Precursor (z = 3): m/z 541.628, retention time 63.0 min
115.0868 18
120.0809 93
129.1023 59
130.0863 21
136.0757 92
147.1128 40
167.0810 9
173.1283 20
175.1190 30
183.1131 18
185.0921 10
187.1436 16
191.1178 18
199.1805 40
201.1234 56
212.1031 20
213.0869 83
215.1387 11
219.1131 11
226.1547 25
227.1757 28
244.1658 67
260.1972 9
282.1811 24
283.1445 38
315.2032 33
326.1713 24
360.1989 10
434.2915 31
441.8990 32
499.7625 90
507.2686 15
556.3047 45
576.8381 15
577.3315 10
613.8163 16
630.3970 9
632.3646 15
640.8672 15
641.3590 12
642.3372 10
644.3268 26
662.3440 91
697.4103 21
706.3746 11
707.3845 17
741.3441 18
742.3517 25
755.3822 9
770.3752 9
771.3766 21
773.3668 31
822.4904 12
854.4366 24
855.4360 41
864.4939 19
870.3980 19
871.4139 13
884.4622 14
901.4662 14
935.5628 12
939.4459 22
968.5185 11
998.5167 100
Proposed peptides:
1) LSVPDIPKEHFGQR (confidence 99%)
Theoretical neutral mass: 1621.8576 Da; Bond coverage: 11 of 13; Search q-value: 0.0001; Organism: Homo sapiens; Order not shown by the fragments: L1-S2, G12-Q13
Peaks accounted for:
998.5167: y8
120.0809: F immonium
662.3440: y11^2+
499.7625: y8^2+
201.1234: b2
556.3047: y9^2+
441.8990: y11^3+
773.3668: y6
175.1190: y1
644.3268: y5
282.1811: b3-H2O
326.1713: internal-PDI
173.1283: a2
183.1131: b2-H2O
613.8163: y10^2+
507.2686: y4
901.4662: y7
360.1989: y3

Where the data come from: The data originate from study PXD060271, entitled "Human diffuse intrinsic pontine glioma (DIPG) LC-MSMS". In terms of species, the sample is from Homo sapiens. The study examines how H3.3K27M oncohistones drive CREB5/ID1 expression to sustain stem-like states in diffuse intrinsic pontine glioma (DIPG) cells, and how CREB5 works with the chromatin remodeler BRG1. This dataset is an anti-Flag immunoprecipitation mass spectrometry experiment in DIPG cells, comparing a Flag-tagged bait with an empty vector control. Sample details: material: cells; extract: anti-Flag immunoprecipitation. Digestion enzyme: trypsin. MS2 spectra: HCD, acquired on Q Exactive HF.